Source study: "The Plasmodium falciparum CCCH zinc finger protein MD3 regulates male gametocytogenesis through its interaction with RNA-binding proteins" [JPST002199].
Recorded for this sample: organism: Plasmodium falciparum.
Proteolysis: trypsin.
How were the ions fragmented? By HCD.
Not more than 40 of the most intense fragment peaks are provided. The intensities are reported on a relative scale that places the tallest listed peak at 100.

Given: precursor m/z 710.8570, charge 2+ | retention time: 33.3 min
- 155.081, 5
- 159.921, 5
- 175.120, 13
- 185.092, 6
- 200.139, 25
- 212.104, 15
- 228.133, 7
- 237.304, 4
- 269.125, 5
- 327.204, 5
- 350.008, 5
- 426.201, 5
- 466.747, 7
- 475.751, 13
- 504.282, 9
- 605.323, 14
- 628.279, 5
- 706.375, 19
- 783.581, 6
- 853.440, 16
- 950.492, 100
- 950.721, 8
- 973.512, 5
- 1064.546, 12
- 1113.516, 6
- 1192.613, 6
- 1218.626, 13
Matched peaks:
ion	m/z
y1	175.120
y4	504.282
y5	605.323
y6	706.375
y7	853.440
y8	950.492
y8++	475.751
y9	1064.546
y11	1218.626
y8-H2O++	466.747
b2-H2O	185.092
internal GP	155.081
internal PN	212.104
internal GPN	269.125
Suggested sequence: TTGPNPFTTLTDR
Match confidence: high
Close rivals: none close
Modifications: none | Formula: C61H97N17O22 | Theoretical neutral mass: 1419.6994 Da | Explained intensity: 73% | Backbone bonds with an ion: 8 of 12 | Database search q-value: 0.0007 | Observed mass: 1419.699 Da | Specificity: one end was not made by the enzyme | Residues whose order the peaks leave open: G3-P4, L10-D12